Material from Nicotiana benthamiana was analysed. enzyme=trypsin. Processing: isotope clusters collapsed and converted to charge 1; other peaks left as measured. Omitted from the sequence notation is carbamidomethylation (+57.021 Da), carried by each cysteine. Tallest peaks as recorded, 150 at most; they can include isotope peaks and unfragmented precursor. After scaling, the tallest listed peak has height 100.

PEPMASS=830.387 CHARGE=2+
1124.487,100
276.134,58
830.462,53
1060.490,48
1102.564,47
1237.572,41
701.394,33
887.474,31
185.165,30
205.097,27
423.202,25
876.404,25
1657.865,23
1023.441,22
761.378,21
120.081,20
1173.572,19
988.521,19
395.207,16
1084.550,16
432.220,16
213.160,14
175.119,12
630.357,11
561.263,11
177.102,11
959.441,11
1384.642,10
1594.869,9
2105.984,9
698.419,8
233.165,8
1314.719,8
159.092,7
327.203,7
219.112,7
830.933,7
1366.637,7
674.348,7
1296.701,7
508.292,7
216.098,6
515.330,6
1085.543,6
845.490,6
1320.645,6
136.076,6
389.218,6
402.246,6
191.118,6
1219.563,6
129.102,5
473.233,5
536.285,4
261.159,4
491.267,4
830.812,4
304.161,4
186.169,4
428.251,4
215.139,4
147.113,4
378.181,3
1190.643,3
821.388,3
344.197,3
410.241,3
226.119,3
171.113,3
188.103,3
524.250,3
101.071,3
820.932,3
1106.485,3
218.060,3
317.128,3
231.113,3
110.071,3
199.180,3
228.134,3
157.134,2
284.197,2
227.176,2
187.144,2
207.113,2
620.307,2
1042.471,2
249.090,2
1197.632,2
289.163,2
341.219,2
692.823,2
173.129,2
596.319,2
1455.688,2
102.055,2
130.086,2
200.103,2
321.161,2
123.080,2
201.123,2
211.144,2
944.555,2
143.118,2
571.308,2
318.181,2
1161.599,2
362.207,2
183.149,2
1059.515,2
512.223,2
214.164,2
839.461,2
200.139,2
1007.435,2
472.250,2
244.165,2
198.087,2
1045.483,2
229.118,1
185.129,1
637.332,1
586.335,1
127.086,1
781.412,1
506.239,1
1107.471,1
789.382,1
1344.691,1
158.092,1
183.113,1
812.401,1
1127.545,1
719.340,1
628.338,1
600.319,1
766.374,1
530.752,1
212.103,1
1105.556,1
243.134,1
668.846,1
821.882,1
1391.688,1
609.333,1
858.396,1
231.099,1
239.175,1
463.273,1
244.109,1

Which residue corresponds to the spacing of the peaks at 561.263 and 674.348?
The gap amounts to 113.085; the matching residue is leucine or isoleucine (L/I) at residue mass 113.084.

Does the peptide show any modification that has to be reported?
Affirmative: oxidation on M7.

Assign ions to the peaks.
y1 +R (175.12); y2 +E (304.16); y4 +GA (432.22); y5 +E (561.26); y6 +L (674.35); y7 +S (761.38); y8 +D (876.40); y9 +M(ox) (1023.44); y9²⁺ (512.22); y10 +T (1124.49); y11 +I (1237.57); y12 +F (1384.64); y12²⁺ (692.82); y13 +A (1455.69); b2 +GF (205.10); b3 +A (276.13); b4 +F (423.20); b5 +I (536.29); b6 +T (637.33); y1-NH3 (158.09); y8-H2O (858.40); y9-CH4SO (959.44); y10-CH4SO (1060.49); y10-H2O (1106.49); y10-NH3 (1107.47); y11-CH4SO (1173.57); y11-H2O (1219.56); y12-CH4SO (1320.65); y12-H2O (1366.64); y13-CH4SO (1391.69); y13-H2O²⁺ (719.34); a2 (177.10); a4 (395.21); a5 (508.29); p-H2O²⁺ (821.39); int(SL-CO) (173.13); int(SL-H2O) (183.11); int(IT-CO) (187.14); int(FA-CO) (191.12); int(SL) (201.12); int(IT) (215.14); int(FA) (219.11); int(FI-CO) (233.17); int(LE) (243.13); int(TM(ox)) (249.09); int(FI) (261.16); int(FIT-H2O) (344.20); int(FIT) (362.21); imm. E (102.06); imm. F (120.08)

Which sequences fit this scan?
1) GFAFITM(ox)DSLEGAER - almost certain

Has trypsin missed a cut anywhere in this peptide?
Count: 0.